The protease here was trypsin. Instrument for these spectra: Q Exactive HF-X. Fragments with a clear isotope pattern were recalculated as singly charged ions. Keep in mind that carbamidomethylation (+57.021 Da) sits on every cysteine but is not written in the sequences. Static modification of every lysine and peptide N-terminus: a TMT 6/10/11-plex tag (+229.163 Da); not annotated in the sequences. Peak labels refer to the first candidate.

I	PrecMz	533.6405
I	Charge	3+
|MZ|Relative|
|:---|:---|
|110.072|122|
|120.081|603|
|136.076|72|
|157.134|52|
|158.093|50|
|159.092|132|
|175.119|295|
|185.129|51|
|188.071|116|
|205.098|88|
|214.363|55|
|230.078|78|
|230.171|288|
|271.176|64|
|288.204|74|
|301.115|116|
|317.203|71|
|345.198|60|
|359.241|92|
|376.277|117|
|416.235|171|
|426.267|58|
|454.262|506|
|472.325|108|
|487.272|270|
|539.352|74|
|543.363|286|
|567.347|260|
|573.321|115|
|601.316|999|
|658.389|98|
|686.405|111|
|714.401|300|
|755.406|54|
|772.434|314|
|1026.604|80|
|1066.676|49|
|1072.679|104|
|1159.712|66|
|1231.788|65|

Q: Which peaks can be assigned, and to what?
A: 175.119 [y1 +R], 288.204 [y2 +I], 359.241 [y3 +A], 472.325 [y4 +L], 543.363 [y5 +A], 658.389 [y6 +D], 772.434 [y7 +N], 345.198 [b1 +D], 416.235 [b2 +A], 487.272 [b3 +A], 601.316 [b4 +N], 714.401 [b5 +L], 158.093 [y1-NH3], 271.176 [y2-NH3], 755.406 [y7-NH3], 317.203 [a1], 573.321 [a4], 686.405 [a5], 157.134 [int. AL-CO], 185.129 [int. AL], 230.078 [int. ND], 301.115 [int. NDA], 230.171 [tag ion]

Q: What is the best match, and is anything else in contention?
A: DAANLLNDALAIR
P(correct): 99%